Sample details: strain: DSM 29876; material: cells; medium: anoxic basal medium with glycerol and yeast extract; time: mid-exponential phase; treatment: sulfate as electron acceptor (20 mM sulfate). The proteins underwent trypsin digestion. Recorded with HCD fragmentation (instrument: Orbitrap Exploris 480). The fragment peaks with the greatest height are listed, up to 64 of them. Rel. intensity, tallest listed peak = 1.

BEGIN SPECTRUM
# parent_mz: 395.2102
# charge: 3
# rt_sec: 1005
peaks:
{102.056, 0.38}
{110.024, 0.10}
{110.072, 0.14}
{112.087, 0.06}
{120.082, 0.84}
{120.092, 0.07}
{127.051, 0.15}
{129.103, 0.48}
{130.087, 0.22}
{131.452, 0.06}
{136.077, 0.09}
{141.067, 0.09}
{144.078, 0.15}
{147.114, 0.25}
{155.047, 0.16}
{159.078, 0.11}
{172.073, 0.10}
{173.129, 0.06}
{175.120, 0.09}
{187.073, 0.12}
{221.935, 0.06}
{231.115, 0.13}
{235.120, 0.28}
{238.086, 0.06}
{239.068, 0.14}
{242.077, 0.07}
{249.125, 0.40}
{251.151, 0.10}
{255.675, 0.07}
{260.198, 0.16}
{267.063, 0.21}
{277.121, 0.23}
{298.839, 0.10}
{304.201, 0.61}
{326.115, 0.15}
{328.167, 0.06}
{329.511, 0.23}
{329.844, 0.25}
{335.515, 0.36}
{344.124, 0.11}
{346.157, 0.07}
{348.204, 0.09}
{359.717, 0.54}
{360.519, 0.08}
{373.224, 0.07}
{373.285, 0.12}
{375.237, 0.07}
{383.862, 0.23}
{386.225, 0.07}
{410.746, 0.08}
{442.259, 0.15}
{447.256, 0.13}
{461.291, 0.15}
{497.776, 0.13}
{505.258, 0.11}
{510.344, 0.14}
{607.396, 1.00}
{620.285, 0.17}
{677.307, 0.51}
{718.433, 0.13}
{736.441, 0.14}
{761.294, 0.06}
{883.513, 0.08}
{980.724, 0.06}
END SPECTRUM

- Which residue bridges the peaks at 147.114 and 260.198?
  The interval measures 113.084 and matches leucine or isoleucine (L/I), residue mass 113.084.

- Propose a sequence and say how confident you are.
  1) NGEFEPHIIK (prob. 0.99)

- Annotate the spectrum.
  102.056  imm. E
110.072  imm. H
120.082  imm. F
129.103  y1-18
130.087  y1-17
144.078  a2
147.114  y1
155.047  b2-17
159.078  int. GE-28
172.073  b2
187.073  int. GE
235.120  int. PH
249.125  int. EF-28
251.151  int. HI
255.675  y4(2+)
260.198  y2
277.121  int. EF
304.201  y5(2+)
348.204  int. PHI
359.717  y6-18(2+)
373.285  y3
442.259  y7(2+)
461.291  int. PHII
497.776  y8-18(2+)
510.344  y4
607.396  y5
718.433  y6-18
736.441  y6
883.513  y7